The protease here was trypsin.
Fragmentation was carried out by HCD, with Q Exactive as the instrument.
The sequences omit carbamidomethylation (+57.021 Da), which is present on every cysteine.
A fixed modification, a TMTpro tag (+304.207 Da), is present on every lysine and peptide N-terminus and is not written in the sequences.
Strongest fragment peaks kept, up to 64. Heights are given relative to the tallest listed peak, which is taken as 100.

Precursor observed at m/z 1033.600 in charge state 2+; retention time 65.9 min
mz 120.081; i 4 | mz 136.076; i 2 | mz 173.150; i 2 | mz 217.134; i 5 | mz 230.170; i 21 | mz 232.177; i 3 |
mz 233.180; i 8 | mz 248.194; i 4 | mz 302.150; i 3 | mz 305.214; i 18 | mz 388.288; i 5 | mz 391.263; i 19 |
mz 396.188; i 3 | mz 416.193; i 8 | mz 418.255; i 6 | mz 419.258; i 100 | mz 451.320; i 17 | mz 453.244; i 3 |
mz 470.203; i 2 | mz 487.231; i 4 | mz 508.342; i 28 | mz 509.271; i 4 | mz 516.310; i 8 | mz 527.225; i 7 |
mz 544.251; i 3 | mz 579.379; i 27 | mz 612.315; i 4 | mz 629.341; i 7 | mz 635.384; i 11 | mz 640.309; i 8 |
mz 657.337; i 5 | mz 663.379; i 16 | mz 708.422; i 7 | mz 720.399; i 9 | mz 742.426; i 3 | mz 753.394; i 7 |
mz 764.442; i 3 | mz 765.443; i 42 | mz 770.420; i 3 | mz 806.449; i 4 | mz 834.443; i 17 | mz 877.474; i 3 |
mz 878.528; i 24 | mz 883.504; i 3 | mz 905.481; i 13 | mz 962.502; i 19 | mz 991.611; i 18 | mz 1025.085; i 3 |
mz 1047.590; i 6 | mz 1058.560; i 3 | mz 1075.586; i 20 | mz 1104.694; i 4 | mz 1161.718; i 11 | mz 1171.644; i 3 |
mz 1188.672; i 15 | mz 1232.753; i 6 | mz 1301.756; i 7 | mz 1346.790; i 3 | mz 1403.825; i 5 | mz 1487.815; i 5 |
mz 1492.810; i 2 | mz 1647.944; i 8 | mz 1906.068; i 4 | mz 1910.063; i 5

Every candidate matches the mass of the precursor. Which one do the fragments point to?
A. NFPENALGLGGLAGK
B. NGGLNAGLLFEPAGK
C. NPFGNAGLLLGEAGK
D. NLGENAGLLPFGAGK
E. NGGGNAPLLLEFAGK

C - NPFGNAGLLLGEAGK.

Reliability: 0.99
Matched peaks: 120.081 immonium F | 302.150 internal PFG | 305.214 whole tag | 391.263 a1 | 416.193 internal PFGN | 419.258 b1 | 451.320 y1 | 487.231 internal PFGNA | 508.342 y2 | 516.310 b2 | 544.251 internal PFGNAG | 579.379 y3 | 635.384 a3 | 663.379 b3 | 708.422 y4 | 720.399 b4 | 765.443 y5 | 806.449 a5 | 834.443 b5 | 878.528 y6 | 905.481 b6 | 962.502 b7 | 991.611 y7 | 1025.085 prec-NH3 2+ | 1047.590 a8 | 1058.560 b8-NH3 | 1075.586 b8 | 1104.694 y8 | 1161.718 y9 | 1171.644 b9-NH3 | 1188.672 b9 | 1232.753 y10 | 1301.756 b10 | 1346.790 y11 | 1403.825 y12 | 1487.815 b12 | 1647.944 y14